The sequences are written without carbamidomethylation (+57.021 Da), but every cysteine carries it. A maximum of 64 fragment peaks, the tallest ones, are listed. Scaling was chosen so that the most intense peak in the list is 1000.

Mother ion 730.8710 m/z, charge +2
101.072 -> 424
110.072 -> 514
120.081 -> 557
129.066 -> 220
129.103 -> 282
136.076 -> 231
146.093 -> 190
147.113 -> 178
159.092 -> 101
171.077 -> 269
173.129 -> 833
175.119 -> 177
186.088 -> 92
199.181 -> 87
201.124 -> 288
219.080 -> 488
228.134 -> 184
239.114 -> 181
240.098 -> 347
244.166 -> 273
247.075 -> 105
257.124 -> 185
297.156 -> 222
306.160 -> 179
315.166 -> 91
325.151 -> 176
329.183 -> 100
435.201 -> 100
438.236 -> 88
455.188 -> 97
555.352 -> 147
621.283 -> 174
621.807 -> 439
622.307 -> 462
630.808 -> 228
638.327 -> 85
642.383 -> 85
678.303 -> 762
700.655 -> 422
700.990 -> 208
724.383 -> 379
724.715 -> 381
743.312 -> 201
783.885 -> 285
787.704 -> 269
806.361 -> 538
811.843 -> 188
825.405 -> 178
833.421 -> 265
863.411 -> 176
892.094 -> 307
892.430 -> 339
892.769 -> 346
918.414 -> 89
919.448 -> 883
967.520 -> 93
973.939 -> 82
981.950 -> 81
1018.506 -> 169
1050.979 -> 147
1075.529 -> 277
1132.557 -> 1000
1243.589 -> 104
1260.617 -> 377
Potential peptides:
#1 TVQGGVLQGWEMR	confident, 99%
Modified residues: none
Bonds covered: 11 of 12
Taxon: Homo sapiens
Precursor neutral mass: 1459.727 Da
Marked peaks: 1132.56 is y10, 919.45 is y7, 173.13 is a2, 678.30 is y5, 806.36 is y6, 622.31 is y11-H2O^2 iso1, 621.81 is y11-H2O^2, 101.07 is imm Q, 1260.62 is y11, 201.12 is b2, 1075.53 is y9, 630.81 is y11^2, 228.13 is int. VQ, 306.16 is y2, 175.12 is y1, 621.28 is y4, 1018.51 is y8, 1243.59 is y11-NH3, 159.09 is imm W, 329.18 is b3, 435.20 is y3, 186.09 is int. QG

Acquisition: The analysed material came from Homo sapiens. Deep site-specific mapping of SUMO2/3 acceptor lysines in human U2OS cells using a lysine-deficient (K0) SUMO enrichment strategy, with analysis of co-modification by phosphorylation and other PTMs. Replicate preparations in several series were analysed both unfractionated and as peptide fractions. U2OS cells expressing lysine-deficient tagged SUMO; SUMO conjugates purified, digested, SUMO-modified peptides enriched and analysed unfractionated and in fractions by nanoLC-MS/MS on a Q Exactive HF. Sample details: strain: U2OS; material: cells; method: Q Exactive HF; fraction: F5. Digest: trypsin. Fragmentation by HCD.